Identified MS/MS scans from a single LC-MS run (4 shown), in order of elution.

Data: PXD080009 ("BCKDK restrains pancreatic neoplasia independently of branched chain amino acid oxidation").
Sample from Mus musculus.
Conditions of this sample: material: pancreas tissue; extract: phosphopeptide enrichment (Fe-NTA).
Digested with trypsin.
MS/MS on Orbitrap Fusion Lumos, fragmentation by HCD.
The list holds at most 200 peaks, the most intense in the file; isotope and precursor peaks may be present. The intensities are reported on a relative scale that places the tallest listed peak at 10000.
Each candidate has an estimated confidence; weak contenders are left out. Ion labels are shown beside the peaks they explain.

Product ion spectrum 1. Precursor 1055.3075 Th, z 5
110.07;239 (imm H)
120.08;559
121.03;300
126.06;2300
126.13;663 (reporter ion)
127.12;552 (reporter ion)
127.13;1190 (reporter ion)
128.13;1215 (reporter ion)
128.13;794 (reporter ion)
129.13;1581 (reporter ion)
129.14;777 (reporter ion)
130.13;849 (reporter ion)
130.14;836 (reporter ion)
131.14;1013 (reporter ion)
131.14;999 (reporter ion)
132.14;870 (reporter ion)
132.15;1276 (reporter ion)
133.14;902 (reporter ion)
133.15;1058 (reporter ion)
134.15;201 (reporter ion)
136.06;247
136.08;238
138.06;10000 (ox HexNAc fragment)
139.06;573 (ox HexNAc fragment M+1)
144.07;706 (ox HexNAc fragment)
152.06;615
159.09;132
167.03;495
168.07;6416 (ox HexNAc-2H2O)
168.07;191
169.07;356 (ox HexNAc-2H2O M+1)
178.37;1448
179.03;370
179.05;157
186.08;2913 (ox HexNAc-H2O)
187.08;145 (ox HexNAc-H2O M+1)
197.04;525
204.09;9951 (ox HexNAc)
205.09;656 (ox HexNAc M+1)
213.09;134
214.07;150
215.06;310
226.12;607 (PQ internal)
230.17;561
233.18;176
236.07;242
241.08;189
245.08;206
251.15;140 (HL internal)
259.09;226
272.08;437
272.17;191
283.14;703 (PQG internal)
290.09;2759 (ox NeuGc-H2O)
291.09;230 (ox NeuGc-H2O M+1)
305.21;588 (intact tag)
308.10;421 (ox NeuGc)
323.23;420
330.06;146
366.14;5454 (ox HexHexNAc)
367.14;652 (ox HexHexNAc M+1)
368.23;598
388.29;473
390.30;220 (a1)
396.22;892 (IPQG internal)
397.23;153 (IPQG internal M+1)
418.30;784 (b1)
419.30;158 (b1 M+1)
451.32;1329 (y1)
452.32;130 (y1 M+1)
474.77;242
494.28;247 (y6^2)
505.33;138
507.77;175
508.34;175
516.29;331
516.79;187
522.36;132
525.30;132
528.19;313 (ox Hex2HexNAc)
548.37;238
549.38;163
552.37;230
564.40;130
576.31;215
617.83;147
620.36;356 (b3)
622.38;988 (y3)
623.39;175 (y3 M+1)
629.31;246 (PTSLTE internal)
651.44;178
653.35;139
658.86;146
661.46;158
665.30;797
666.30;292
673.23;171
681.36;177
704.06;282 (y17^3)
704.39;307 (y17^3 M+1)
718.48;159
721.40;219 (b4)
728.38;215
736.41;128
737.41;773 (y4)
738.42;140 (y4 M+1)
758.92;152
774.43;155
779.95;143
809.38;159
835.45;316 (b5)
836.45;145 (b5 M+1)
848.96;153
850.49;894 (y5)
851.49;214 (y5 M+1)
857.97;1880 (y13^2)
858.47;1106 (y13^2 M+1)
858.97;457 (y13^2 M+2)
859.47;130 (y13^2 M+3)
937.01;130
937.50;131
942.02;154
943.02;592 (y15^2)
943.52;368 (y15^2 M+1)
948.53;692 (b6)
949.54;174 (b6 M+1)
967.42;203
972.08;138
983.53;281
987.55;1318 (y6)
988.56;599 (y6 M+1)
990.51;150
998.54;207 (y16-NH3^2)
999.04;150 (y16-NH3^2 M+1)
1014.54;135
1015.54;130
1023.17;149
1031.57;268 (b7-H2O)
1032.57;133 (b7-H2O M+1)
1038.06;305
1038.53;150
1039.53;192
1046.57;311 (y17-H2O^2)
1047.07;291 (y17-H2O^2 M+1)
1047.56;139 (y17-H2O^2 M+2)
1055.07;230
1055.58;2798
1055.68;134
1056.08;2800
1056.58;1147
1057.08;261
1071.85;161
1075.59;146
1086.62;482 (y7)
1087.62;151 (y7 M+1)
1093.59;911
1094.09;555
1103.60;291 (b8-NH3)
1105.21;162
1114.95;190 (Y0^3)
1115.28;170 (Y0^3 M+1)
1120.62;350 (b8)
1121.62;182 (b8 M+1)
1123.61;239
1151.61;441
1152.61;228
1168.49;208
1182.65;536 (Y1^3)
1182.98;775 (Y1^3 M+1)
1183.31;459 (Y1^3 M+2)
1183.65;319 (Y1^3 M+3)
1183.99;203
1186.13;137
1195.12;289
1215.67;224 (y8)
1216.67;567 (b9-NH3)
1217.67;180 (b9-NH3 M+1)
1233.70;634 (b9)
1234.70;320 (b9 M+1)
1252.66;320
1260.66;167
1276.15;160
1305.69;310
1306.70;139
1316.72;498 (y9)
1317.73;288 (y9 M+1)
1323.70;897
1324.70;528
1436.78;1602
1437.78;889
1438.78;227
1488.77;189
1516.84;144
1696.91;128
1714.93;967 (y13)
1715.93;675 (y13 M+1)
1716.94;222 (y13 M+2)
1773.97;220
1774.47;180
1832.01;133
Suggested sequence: (tmtpro)-ISDTN(HexNAc4Hex5NeuGc1)ITAIPQGLPTSLTEVHLDGNK(tmtpro) (confidence 90%)
Molecular formula: C207[13C]14H365N39[15N]4O102
Theoretical neutral mass: 5271.5047 Da
Bond coverage: 17 of 25
Source protein: Decorin (Dcn, P28654)
Protein's organism: Mus musculus

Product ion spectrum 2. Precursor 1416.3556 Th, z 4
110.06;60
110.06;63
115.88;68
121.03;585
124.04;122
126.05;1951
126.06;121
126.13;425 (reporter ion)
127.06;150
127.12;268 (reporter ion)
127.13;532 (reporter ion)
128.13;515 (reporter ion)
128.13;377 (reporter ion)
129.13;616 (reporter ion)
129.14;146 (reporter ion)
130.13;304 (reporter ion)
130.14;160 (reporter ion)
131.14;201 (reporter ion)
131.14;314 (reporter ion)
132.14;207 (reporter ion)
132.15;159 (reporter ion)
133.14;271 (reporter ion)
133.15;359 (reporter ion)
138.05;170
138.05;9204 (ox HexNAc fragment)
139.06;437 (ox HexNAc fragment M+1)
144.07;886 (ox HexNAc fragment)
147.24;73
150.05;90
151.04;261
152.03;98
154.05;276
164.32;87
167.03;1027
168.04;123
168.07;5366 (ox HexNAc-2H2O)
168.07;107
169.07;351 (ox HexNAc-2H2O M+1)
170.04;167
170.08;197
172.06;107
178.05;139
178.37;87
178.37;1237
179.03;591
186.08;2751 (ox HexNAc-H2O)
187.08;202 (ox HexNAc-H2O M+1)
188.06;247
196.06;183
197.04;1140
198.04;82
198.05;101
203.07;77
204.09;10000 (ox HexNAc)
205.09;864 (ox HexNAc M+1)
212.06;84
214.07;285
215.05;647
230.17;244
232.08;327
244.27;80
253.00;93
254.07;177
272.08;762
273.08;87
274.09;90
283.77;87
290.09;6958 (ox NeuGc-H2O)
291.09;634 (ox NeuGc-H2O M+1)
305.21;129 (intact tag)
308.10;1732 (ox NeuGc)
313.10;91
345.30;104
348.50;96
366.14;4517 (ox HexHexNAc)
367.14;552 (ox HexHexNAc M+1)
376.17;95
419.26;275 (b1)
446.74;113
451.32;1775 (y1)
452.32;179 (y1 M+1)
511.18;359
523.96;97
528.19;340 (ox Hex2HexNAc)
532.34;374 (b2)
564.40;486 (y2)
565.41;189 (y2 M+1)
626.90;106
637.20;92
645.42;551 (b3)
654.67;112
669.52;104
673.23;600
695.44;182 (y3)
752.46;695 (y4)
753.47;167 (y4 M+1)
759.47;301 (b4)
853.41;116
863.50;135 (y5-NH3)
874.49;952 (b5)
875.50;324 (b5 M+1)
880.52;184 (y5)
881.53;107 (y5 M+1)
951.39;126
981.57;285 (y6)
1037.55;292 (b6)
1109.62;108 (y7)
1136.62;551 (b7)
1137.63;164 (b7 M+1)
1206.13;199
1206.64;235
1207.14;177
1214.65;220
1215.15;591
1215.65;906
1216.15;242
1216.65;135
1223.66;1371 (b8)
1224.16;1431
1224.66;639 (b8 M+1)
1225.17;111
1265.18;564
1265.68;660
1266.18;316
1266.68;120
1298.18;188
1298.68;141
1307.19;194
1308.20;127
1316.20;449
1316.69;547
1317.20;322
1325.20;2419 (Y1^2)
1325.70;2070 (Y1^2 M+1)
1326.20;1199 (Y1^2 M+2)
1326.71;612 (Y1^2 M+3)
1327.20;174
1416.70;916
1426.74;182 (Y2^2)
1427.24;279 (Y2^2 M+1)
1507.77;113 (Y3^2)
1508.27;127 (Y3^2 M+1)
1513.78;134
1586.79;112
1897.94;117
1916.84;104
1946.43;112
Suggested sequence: (tmtpro)-NLINDYVSN(HexNAc5Hex6NeuGc4)QTQGMIK(tmtpro) (confidence 90%)
Molecular formula: C214[13C]14H371N33[15N]4O124S
Theoretical neutral mass: 5661.3934 Da
Bond coverage: 15 of 15
Source protein: Serine protease inhibitor A3K (Serpina3k, P07759)
Protein's organism: Mus musculus

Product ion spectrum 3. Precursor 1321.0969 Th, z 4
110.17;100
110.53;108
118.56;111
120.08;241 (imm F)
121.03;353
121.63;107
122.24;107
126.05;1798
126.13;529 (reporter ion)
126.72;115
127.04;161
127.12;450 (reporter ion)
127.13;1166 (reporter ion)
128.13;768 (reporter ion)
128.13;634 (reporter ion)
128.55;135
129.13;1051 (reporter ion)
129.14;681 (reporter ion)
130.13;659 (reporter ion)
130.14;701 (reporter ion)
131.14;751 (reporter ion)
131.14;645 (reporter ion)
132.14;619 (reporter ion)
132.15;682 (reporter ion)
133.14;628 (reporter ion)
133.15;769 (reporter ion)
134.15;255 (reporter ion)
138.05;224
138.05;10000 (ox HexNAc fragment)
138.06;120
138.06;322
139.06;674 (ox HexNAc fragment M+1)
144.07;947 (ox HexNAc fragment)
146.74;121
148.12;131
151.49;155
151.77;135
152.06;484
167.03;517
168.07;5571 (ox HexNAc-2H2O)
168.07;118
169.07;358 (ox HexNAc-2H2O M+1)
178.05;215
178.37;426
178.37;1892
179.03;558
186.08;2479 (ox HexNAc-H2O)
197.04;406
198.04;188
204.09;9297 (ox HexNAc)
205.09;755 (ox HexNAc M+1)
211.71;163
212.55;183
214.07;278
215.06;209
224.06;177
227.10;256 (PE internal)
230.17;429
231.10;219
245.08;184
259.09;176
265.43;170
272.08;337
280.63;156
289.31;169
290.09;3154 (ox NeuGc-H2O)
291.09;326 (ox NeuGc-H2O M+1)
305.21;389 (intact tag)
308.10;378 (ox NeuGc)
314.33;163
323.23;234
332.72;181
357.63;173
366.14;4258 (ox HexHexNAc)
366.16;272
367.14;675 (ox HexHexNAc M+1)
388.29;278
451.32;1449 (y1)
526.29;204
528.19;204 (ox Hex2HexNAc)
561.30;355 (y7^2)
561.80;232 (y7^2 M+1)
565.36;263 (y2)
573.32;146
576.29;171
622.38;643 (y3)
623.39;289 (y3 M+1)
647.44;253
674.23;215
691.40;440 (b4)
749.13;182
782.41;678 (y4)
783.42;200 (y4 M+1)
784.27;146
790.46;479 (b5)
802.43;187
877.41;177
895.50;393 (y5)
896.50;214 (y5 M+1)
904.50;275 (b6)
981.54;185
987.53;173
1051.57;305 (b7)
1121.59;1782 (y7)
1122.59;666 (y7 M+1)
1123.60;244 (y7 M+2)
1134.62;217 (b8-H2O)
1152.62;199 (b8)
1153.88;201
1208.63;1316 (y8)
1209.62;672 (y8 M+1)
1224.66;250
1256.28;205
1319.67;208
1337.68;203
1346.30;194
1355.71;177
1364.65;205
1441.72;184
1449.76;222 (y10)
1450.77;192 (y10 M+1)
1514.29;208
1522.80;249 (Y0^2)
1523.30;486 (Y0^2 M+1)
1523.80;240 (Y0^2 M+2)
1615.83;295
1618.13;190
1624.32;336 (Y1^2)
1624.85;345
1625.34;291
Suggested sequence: (tmtpro)-SLGEVN(HexNAc4Hex5NeuGc2)FTATAEALQSPELC(cam)GNK(tmtpro) (confidence 90%)
Molecular formula: C203[13C]14H352N36[15N]4O107S
Theoretical neutral mass: 5280.3404 Da
Bond coverage: 13 of 22
Source protein: Pregnancy zone protein (Pzp, Q61838)
Protein's organism: Mus musculus

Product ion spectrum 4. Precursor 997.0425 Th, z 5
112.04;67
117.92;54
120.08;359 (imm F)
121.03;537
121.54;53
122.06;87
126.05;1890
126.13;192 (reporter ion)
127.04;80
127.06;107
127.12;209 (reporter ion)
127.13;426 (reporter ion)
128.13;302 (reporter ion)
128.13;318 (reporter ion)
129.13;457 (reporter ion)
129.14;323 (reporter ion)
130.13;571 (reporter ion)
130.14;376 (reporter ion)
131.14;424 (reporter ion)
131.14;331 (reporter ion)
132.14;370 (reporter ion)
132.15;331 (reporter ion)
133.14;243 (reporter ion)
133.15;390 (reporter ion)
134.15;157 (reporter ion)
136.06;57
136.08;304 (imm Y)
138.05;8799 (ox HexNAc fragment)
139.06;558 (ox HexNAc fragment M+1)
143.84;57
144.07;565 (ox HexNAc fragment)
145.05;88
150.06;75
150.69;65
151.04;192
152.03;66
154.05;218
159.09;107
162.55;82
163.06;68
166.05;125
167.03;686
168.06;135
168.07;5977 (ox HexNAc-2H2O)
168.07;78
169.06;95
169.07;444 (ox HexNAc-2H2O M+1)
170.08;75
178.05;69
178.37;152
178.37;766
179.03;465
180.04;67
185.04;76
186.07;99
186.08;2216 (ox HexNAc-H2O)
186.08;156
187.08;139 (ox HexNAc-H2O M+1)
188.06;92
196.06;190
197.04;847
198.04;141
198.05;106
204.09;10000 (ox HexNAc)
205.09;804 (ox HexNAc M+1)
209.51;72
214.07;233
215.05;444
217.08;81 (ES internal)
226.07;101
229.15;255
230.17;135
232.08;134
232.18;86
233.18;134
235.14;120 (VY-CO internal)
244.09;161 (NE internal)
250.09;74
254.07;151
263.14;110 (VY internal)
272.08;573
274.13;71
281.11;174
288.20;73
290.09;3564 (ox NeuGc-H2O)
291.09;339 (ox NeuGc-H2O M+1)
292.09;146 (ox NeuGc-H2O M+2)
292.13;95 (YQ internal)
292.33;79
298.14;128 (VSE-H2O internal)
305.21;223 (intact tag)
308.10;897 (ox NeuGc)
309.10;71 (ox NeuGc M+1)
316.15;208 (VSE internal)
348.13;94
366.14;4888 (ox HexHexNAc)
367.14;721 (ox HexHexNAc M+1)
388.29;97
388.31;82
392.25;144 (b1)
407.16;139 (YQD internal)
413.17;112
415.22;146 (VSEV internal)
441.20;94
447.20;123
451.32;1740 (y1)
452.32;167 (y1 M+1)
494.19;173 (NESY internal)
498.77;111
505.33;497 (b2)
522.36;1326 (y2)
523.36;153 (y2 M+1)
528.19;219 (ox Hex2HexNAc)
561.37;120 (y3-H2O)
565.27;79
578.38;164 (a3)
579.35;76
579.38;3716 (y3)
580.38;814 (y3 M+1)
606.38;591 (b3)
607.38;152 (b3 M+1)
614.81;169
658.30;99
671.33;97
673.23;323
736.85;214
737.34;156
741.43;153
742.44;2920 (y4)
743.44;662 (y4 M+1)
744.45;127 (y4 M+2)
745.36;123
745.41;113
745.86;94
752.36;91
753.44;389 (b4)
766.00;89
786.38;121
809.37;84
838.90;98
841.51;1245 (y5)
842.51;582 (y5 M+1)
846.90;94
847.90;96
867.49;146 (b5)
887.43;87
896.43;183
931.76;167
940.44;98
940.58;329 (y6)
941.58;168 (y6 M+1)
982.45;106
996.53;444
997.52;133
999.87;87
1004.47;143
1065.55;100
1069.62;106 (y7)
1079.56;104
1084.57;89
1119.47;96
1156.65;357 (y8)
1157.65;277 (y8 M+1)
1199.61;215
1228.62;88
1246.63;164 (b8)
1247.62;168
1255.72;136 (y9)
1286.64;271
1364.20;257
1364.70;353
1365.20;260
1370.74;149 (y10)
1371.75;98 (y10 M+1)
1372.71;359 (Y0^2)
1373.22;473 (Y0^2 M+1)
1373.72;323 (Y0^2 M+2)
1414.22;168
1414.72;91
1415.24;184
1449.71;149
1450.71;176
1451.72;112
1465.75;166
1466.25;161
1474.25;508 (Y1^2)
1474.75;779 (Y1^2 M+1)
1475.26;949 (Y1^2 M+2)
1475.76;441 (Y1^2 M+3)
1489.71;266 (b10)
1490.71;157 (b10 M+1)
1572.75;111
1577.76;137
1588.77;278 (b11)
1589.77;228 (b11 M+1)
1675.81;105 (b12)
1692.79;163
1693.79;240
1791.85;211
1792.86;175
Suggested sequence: (tmtpro)-SLTFN(HexNAc4Hex5NeuGc2)ESYQDVSEVVYGAK(tmtpro) (confidence 90%)
Molecular formula: C195[13C]14H328N30[15N]4O103
Theoretical neutral mass: 4980.1824 Da
Bond coverage: 16 of 18
Source protein: Antithrombin-III (Serpinc1, P32261)
Protein's organism: Mus musculus